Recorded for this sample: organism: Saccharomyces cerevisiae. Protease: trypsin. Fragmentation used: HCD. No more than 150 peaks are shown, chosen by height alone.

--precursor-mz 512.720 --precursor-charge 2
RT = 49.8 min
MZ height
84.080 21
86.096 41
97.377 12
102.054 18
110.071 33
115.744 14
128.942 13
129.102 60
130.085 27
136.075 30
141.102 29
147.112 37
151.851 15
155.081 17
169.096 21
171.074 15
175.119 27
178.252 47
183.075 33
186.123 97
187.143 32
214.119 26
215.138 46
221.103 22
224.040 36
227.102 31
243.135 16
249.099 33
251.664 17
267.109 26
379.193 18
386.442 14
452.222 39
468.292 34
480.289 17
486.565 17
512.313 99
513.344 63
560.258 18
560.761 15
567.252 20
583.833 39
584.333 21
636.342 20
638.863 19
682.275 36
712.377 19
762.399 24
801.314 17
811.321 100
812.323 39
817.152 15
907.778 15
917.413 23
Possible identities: {"NVEDDGYGR": 0.99}
PTMs: none | Elemental formula: C41H61N13O18 | Theoretical neutral mass: 1023.4258 Da | Share of listed intensity explained: 27% | Cleavages seen: 5 of 8 | Neutral mass: 1023.425 Da
Peak identities:
m/z 811.321: y7
m/z 186.123: a2
m/z 812.323: y7 13C
m/z 452.222: y4
m/z 682.275: y6
m/z 136.075: Y immonium
m/z 175.119: y1
m/z 214.119: b2
m/z 567.252: y5
m/z 102.054: E immonium